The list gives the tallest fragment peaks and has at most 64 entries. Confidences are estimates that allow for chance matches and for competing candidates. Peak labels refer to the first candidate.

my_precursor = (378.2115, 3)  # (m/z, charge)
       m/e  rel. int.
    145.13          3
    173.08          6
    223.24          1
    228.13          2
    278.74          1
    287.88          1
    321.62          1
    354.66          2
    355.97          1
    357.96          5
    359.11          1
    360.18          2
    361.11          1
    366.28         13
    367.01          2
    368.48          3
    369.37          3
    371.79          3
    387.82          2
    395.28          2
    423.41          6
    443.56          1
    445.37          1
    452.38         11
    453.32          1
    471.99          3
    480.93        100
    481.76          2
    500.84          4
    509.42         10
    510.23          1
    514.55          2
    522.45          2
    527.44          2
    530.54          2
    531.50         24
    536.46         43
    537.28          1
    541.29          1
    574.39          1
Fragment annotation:
  387.82 y7++
  423.41 y8++
  480.93 y9++
  531.50 y10++
  173.08 b2+
  522.45 y10-H2O++
  145.13 a2+
Ranked matches: {"ATDATVEAVKK": "99%"}
Chemical formula: C48H85N13O18; Calculated monoisotopic mass: 1131.6136 Da; Precursor error: -0.8 ppm; Explained intensity: 52%; From protein: Chaperonin GroEL (groEL, A0A1M5YVS5); Protein positions: 122-132; Species: Butyrivibrio fibrisolvens; Observed mass: 1131.613 Da

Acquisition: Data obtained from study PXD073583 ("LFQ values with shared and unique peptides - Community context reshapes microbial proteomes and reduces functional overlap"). Recorded for this sample: medium: YCFA medium. The digest was prepared with trypsin. Fragment ions were generated by CID. Fragment tolerance: 0.5 m/z.